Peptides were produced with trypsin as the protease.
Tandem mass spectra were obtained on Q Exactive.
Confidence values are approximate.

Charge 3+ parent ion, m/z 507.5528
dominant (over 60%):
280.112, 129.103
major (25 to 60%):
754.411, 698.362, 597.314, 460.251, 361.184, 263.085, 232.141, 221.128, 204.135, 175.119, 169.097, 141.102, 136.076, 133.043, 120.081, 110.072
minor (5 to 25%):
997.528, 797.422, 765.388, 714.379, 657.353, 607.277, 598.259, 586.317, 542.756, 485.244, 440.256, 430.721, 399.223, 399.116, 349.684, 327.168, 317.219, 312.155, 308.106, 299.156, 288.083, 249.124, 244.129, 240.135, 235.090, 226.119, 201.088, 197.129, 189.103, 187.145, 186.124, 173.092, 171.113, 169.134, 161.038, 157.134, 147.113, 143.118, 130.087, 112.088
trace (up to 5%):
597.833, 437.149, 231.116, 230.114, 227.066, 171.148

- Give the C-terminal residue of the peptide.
  Arginine (R)

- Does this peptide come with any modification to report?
  Yes - carbamidomethylation on C1.

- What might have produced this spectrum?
  C[+57.0215]FEDGDVTHVEGR
Chance of being right: 0.99

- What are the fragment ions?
  y1 at 175.119, y2 at 232.141, y3 at 361.184, y4 at 460.251, y5 at 597.314, y5 2+ at 299.156, y6 at 698.362, y6 2+ at 349.684, y7 at 797.422, y7 2+ at 399.223, y9 2+ at 485.244, y10 2+ at 542.756, y11 2+ at 607.277, b2 at 308.106, b3 at 437.149, a1 at 133.043, a2 at 280.112, DGD internal at 288.083, imm H at 110.072, imm R-NH3 at 112.088, imm F at 120.081

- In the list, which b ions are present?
  b2 and b3.

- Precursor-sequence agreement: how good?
  The m/z should be 507.5527 in theory, so the error is +0.3 ppm.